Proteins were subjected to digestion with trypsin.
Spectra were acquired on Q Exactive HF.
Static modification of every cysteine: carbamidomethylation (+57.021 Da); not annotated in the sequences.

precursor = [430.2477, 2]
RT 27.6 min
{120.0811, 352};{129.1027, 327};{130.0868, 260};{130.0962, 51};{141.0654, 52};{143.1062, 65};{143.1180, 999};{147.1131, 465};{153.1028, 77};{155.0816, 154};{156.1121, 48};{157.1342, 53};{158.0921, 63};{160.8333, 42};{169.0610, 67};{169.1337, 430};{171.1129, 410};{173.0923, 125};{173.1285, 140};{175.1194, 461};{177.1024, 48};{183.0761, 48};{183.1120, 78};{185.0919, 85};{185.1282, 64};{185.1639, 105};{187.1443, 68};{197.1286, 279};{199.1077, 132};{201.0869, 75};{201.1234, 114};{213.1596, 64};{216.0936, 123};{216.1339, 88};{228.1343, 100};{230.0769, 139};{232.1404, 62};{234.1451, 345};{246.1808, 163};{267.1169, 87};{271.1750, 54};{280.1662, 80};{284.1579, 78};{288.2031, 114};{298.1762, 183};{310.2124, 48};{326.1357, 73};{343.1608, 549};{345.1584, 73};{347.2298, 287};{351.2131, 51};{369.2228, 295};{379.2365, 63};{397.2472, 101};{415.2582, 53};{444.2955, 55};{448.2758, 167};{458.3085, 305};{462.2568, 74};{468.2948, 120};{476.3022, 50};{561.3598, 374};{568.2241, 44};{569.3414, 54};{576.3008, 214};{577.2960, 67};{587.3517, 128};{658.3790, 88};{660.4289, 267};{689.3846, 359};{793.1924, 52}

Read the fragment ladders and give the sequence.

Charge 2+ and m/z 430.2477 put the neutral mass of the precursor at 858.481 Da.

y-ion series, C-terminus onward, starting at 19.018 (water plus a proton):
y1 147.1131: +128.0953 = K
y2 234.1451: +87.0320 = S
y3 347.2298: +113.0847 = L/I
y4 462.2568: +115.0270 = D
y5 576.3008: +114.0440 = N
y6 689.3846: +113.0838 = L/I
MH+ minus the last y ion: 170.10 = possibly A + V, or G + L/I (order not shown)

Result: (170.10 Da)LNDLSK, incomplete where a mass is shown. Leu and Ile weigh the same, so both are written L.

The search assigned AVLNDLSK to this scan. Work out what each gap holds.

The gap of 170.10 is AV, calculated 170.106.
Whole peptide: calculated 858.481 Da, measured 858.481.

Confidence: firm
Fragment matches:
mz,ion
129.1027,y1-H2O
130.0868,y1-NH3
143.1180,a2
147.1131,y1
153.1028,b2-H2O
171.1129,b2
216.1339,y2-H2O
234.1451,y2
343.1608,int. LND
347.2298,y3
462.2568,y4
576.3008,y5
689.3846,y6
Probably co-isolated: TPVLTTVK (2+, m/z 429.77): b2 199.1077, y2 246.1808, b3 298.1762, y4 448.2758, y5 561.3598, y6 660.4289